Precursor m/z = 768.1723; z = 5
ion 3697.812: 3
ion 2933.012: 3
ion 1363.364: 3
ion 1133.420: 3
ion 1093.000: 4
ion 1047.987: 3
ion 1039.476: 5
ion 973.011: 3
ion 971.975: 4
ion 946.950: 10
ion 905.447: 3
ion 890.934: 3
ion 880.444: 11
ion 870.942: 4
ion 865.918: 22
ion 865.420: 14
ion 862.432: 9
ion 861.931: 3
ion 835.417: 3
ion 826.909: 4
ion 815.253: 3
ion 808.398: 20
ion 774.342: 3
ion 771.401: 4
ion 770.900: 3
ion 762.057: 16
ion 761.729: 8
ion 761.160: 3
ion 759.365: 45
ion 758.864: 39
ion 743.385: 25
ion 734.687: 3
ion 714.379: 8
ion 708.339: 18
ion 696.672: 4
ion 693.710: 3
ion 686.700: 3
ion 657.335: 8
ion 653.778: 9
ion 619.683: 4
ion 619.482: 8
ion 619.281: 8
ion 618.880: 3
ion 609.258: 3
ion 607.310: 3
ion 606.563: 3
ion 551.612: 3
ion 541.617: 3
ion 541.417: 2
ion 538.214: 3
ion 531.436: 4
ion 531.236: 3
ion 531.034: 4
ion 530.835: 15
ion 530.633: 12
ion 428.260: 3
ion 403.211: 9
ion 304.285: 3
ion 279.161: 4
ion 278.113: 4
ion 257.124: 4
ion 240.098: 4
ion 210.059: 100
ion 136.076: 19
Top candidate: SEEKKERPISMINEASN[+0.9840]YNVTSDYAVHPMSPVGR
Assignment confidence: likely
Could also be: SEEKKERPISMIN[+0.9840]EASNYNVTSDYAVHPMSPVGR (unlikely); SEEKKERPISMINEASNYNVTSDYAVHPMSPVGR via the M+1 peak (unlikely)
Protein match: Pleckstrin homology domain-containing family A member 5 (PLEKHA5, Q9HAU0)
Location: 111-144
Taxon: Homo sapiens
Observed mass: 3835.825 Da
Interpreted peaks for the leading candidate:
Imm-Y 136.076
y_4 428.260
y_11²⁺ 607.310
y_13²⁺ 708.339
y_7 743.385
y_14²⁺ 758.864
y_14²⁺+i 759.365
y_15²⁺ 808.398
y_8-H2O 862.432
y_16²⁺ 865.420
y_16²⁺+i 865.918
y_8 880.444
y_17²⁺ 946.950
y_19-NH3²⁺ 1039.476
y_19²⁺ 1047.987

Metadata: This sample is of Homo sapiens origin. Recorded for this sample: strain: U2OS; material: cells; extract: SUMO-modified peptides enriched; method: Q Exactive HF, fractionated; fraction: fraction 5. Fragmentation method: HCD.